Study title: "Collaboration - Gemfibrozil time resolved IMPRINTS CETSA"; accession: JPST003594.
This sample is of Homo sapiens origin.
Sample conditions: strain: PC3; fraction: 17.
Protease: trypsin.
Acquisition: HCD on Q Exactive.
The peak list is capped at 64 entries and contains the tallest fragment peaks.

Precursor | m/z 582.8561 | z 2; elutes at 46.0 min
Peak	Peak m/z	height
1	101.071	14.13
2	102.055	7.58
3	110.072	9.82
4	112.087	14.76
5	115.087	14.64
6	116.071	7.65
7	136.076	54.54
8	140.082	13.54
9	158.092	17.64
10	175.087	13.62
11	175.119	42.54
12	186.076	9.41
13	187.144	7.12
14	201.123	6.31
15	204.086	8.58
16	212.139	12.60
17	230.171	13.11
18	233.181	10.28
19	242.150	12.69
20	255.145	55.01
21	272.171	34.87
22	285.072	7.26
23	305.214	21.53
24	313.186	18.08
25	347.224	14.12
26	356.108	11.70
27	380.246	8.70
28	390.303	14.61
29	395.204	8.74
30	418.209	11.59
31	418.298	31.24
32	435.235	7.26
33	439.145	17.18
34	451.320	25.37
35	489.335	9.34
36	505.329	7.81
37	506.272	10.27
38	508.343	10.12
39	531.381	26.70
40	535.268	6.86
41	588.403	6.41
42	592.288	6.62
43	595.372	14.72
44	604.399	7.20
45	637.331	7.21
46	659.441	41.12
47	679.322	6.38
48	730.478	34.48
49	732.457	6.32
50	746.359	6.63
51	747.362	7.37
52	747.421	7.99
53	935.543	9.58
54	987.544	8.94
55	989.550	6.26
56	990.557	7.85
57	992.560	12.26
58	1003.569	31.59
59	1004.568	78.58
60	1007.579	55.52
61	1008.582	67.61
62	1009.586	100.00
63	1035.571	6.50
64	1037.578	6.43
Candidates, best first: {"(tmtpro)-LLQAYPR": "99%"}
Calculated mass: 1163.6987 Da
Cleavages seen: 6 of 6
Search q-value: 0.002
From protein: BH3-interacting domain death agonist (BID, P55957)
Residues whose order the peaks leave open: none
Peak annotations:
mz,ion
101.071,immonium Q
112.087,immonium R-NH3
136.076,immonium Y
158.092,y1-NH3
175.119,y1
255.145,y2-NH3
272.171,y2
305.214,whole tag
313.186,internal LQA
390.303,a1
418.209,y3-NH3
418.298,b1
435.235,y3
506.272,y4
531.381,b2
659.441,b3
730.478,b4
747.421,y6